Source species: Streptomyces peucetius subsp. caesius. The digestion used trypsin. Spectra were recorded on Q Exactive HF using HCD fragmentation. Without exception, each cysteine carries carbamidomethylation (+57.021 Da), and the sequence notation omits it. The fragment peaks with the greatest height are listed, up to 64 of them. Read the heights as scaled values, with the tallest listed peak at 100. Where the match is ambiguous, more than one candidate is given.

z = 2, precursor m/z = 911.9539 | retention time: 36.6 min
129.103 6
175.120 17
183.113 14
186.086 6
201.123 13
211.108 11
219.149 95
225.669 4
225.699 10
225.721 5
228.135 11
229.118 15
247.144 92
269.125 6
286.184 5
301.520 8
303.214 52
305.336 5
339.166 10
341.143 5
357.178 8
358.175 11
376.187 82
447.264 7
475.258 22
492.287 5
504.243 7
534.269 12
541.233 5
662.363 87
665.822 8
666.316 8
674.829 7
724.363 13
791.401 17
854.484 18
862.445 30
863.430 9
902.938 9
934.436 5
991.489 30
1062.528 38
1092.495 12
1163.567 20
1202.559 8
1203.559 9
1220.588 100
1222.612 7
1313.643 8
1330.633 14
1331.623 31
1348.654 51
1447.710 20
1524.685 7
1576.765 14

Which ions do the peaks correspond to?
{"y11": 1220.588, "a2": 219.149, "b2": 247.144, "y5": 662.363, "b3": 376.187, "y2": 303.214, "y12": 1348.654, "y9": 1062.528, "y12-NH3": 1331.623, "y8": 991.489, "y7": 862.445, "b4": 475.258, "y13": 1447.710, "y10": 1163.567, "y6": 791.401, "internal-VE": 229.118, "y12-H2O": 1330.633, "y14": 1576.765, "y13^2": 724.363, "internal-VE-CO": 201.123, "internal-VE-H2O": 211.108, "internal-VQ": 228.135, "b3-H2O": 358.175, "internal-EVQ-H2O": 339.166, "p-H2O^2": 902.938, "y11-NH3": 1203.559, "y12-NH3^2": 666.316, "y12-H2O^2": 665.822, "internal-EVQ": 357.178, "a4": 447.264, "y12^2": 674.829, "y1-H2O": 129.103, "internal-QG": 186.086, "y2-NH3": 286.184}

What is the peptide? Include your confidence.
FVEVQGTAEAEPFDRK
ID confidence: high, 99%
Other candidates: nothing close

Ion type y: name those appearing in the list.
y2, y5, y6, y7, y8, y9, y10, y11, y12, y13 and y14.

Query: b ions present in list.
b2, b3 and b4.

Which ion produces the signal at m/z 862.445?
The signal at m/z 862.445 corresponds to y7, namely the last 7 residues (AEPFDRK), charge 1+.